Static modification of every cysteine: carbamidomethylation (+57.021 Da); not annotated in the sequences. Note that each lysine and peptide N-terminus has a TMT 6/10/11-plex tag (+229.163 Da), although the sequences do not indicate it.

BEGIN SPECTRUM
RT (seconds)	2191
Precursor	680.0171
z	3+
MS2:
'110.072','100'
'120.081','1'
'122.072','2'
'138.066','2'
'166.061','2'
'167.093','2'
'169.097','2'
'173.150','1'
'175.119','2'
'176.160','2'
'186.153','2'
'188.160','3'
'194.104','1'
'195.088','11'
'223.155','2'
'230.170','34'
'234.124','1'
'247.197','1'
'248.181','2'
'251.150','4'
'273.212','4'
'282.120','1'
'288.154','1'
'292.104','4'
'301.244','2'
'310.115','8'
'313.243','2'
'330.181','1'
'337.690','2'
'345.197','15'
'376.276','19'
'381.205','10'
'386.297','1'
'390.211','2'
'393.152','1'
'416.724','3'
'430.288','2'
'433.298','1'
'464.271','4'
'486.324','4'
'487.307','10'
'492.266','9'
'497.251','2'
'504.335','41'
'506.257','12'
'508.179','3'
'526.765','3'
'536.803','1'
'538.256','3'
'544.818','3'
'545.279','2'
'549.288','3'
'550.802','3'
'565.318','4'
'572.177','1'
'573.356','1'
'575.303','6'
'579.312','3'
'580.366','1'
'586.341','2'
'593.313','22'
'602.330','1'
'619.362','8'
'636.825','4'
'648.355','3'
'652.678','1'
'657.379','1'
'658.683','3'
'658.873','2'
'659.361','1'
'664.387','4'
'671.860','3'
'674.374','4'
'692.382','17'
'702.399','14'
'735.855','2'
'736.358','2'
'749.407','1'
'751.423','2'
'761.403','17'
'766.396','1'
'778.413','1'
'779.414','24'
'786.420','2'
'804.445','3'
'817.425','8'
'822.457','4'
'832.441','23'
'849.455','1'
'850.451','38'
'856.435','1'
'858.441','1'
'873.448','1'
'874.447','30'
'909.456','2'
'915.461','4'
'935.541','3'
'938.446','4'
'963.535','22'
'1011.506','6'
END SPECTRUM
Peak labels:
376.276	y_1 +K
504.335	y_2 +Q
619.362	y_3 +D
766.396	y_4 +M(+15.99)
938.446	y_6 +GD
538.256	y_7++ +H
345.197	b_1 +D
492.266	b_2 +F
593.313	b_3 +T
692.382	b_4 +V
779.414	b_5 +S
850.451	b_6 +A
963.535	b_7 +L
550.802	b_8++ +H
579.312	b_9++ +G
636.825	b_10++ +D
486.324	y_2-H2O
487.307	y_2-NH3
602.330	y_3-NH3
702.399	y_4-CH4SO
817.425	y_5-CH4SO
874.447	y_6-CH4SO
1011.506	y_7-CH4SO
506.257	y_7-CH4SO++
575.303	b_3-H2O
674.374	b_4-H2O
761.403	b_5-H2O
832.441	b_6-H2O
464.271	a_2
565.318	a_3
664.387	a_4
751.423	a_5
822.457	a_6
935.541	a_7
658.683	precursor-CH4SO+++
167.093	HG-CO internal
195.088	HG internal
223.155	LH-CO internal
251.150	LH internal
288.154	TVS internal
310.115	HGD internal
110.072	imm. H
120.081	imm. F
230.170	whole tag
Rank 1: DFTVSALHGDM(+15.99)DQK
Confidence: 0.99
Modified residues: oxidation on M11
Theoretical neutral mass: 2037.0243 Da
Intensity explained: 83%
Protein match: Eukaryotic initiation factor 4A-II (Eif4a2, P10630)
Residues: 297-310
Protein's organism: Mus musculus
Observed mass: 2037.029 Da
Residues whose order the peaks leave open: none

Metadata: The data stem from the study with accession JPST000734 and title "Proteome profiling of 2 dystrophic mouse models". This one is from Mus musculus. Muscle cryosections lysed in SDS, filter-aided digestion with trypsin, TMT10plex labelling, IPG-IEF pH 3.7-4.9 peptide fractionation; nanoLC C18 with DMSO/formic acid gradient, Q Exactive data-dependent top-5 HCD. Proteolysis was carried out with trypsin. Acquisition details: instrument Q Exactive, fragmentation HCD.